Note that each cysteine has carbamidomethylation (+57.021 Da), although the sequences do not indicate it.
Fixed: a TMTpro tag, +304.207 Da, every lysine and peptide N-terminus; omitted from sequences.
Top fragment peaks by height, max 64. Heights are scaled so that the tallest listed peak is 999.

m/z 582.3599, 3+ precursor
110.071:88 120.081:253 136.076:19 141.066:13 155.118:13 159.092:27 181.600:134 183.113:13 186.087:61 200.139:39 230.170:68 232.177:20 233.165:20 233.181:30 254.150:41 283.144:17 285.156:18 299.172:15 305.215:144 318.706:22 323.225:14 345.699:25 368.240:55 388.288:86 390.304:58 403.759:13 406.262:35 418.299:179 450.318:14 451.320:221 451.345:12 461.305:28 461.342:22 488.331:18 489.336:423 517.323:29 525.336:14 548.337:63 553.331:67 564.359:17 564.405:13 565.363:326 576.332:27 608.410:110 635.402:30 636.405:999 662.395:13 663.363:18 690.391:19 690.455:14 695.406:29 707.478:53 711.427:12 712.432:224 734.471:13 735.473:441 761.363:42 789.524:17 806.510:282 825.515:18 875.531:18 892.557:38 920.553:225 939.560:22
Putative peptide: LAFVANLFNK (99%)
Modifications: only the fixed ones
Mass error: +2.6 ppm
Explained intensity: 78%
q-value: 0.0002
Species: Mus musculus
Order taken from the database: none
Ion assignments:
- b3, 636.41
- b4, 735.47
- b2, 489.34
- y2, 565.36
- b5, 806.51
- Imm-F, 120.08
- b6, 920.55
- y3, 712.43
- y1, 451.32
- b1, 418.30
- whole tag, 305.22
- a3, 608.41
- y2-17, 548.34
- internal AN, 186.09
- a1, 390.30
- a4, 707.48
- a6, 892.56
- y3-17, 695.41
- a2, 461.34
- y5, 939.56
- internal VAN, 285.16
- y4, 825.52
- internal ANL, 299.17

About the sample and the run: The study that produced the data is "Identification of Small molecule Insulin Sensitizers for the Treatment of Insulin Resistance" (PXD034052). Material from Mus musculus was analysed. Conditions of this sample: multiplex: pooled TMTpro-16plex channels of mixed experimental conditions. Digestion protease: trypsin. MS instrument: Orbitrap Eclipse | fragmentation: HCD.